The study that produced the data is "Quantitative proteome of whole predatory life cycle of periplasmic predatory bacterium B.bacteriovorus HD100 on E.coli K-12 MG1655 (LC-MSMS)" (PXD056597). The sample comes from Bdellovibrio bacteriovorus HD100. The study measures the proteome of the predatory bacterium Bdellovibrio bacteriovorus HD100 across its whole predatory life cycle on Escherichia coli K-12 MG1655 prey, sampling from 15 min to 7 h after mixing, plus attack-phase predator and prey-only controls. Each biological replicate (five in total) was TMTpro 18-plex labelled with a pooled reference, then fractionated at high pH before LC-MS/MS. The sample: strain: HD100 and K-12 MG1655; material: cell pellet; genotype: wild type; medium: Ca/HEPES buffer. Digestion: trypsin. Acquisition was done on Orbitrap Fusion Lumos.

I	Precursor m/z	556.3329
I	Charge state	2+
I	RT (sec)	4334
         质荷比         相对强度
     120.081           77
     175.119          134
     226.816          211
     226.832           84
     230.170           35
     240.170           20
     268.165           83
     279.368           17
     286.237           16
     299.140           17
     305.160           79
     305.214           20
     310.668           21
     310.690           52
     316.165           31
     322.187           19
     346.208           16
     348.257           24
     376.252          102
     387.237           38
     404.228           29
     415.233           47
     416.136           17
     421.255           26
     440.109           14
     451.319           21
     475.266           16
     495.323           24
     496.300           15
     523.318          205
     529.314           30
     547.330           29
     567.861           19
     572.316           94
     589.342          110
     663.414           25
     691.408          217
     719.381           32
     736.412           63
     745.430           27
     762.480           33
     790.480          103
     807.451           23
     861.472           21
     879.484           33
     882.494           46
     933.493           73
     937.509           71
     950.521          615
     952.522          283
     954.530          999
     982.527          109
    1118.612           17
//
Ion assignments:
y1	175.119
y2	322.187
y3	421.255
y5	589.342
y6	736.412
b1	376.252
b2	523.318
b4	691.408
b5	790.480
y2-NH3	305.160
y3-NH3	404.228
y4-NH3	475.266
y5-NH3	572.316
y6-NH3	719.381
a1	348.257
a2	495.323
a4	663.414
a5	762.480
parent-H2O++	547.330
internal PAV	268.165
internal FPA	316.165
internal FPAV	415.233
F immonium	120.081
cleaved tag	305.214
Sequences that fit:
1) [+304.2071]-AFPAVFR	0.99
Chemical formula: C48[13C]7H83N11[15N]2O11
Precursor error: +0.2 ppm
Intensity explained: 35%
Bond coverage: 5 of 6
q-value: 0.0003
Taxon: Bdellovibrio bacteriovorus
Neutral mass: 1110.651 Da
Residues the ladder does not order: P3-A4